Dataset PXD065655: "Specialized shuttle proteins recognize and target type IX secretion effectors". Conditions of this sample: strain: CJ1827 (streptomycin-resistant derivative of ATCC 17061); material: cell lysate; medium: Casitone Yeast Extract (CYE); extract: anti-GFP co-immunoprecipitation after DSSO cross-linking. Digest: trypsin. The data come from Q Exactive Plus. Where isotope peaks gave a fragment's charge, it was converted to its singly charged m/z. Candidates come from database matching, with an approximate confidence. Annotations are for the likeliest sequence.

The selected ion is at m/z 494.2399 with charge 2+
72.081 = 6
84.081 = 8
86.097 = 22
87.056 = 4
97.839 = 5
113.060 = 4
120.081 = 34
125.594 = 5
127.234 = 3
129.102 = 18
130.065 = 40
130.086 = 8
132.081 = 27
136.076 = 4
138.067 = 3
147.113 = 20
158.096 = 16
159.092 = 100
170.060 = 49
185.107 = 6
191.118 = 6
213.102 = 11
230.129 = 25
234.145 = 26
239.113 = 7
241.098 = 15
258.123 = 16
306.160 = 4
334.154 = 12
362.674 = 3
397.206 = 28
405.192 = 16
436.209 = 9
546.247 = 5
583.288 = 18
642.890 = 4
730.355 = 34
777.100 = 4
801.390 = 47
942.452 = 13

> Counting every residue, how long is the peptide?
Peptide length = 7 residues.

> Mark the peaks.
147.113,y1
234.145,y2
397.206,y3
583.288,y4
730.355,y5
801.390,y6
258.123,b2
405.192,b3
129.102,y1-H2O
130.086,y1-NH3
230.129,a2
306.160,internal FW-CO
334.154,internal FW
84.081,K-NH3 immonium
120.081,F immonium
136.076,Y immonium
159.092,W immonium

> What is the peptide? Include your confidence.
WAFWYSK - confident

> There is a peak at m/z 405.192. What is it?
That peak, m/z 405.192, is b3: the first 3 residues (WAF), charge 1+.

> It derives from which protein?
Predicted pyrophosphatase or phosphodiesterase, AlkP superfamily (SAMN05444388_102662, A0A1M5JRF8), residues 169 to 175 (other genes whose proteins hold it: 1).

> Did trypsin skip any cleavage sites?
The peptide contains none.